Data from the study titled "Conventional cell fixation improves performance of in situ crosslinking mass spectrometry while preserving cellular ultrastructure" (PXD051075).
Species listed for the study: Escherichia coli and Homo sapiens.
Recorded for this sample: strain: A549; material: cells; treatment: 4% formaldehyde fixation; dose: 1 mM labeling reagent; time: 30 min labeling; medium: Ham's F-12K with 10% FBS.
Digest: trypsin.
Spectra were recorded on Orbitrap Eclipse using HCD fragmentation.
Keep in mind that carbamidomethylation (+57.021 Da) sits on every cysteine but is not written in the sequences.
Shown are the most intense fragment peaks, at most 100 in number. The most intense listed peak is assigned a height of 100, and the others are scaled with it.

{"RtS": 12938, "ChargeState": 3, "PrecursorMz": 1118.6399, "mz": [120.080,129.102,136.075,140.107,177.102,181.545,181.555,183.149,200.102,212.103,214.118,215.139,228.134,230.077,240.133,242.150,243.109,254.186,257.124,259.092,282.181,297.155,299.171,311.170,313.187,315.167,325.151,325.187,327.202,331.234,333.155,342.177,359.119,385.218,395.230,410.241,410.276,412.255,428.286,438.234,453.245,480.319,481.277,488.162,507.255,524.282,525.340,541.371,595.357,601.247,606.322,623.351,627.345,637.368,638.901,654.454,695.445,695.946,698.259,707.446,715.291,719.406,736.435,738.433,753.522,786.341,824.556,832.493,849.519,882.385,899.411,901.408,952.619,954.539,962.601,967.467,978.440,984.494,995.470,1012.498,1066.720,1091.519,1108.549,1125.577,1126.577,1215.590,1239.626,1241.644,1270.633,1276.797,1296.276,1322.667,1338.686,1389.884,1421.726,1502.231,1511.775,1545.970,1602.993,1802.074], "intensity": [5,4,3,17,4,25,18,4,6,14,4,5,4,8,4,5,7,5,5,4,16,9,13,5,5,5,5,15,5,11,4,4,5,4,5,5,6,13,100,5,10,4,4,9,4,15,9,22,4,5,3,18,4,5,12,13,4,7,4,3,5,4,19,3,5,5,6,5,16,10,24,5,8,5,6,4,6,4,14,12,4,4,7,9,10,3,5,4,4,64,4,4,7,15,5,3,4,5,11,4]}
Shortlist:
  NDEELNK(prop)LLGGVTIAQGGVLPNIQAVLLPK(prop)K (confidence 0.90)
Precursor error: +0.3 ppm
Cleavages seen: 22 of 30
Ions assigned: y_2 = 331.23 | y_3 = 428.29 | y_4 = 541.37 | y_5 = 654.45 | y_6 = 753.52 | y_7 = 824.56 | y_8 = 952.62 | y_11 = 1276.80 | y_11++ = 638.90 | y_12 = 1389.88 | y_12++ = 695.45 | y_14 = 1545.97 | y_15 = 1602.99 | y_17 = 1802.07 | b_2 = 230.08 | b_3 = 359.12 | b_4 = 488.16 | b_5 = 601.25 | b_6 = 715.29 | b_7 = 899.41 | b_8 = 1012.50 | b_9 = 1125.58 | b_11 = 1239.63 | b_12 = 1338.69 | y_1-H2O = 129.10 | y_3-H2O = 410.28 | b_6-NH3 = 698.26 | b_7-NH3 = 882.39 | b_8-NH3 = 995.47 | b_9-NH3 = 1108.55 | b_13-H2O = 1421.73 | a_8 = 984.49 | int AQ = 200.10 | int PN = 212.10 | int GGV = 214.12 | int TI = 215.14 | int LN = 228.13 | int IQ = 242.15 | int QGG = 243.11 | int PK(prop)-CO = 254.19 | int AQG = 257.12 | int EE = 259.09 | int PK(prop) = 282.18 | int NK(prop) = 299.17 | int IAQ = 313.19 | int GGVT = 315.17 | int LPN = 325.19 | int LGGV = 327.20 | int QGGV = 342.18 | int LNK(prop) = 412.26 | int PNIQ = 453.25 | int PNIQA = 524.28 | int LNK(prop)L = 525.34 | int PNIQAV = 623.35 | b_9 isotope = 1126.58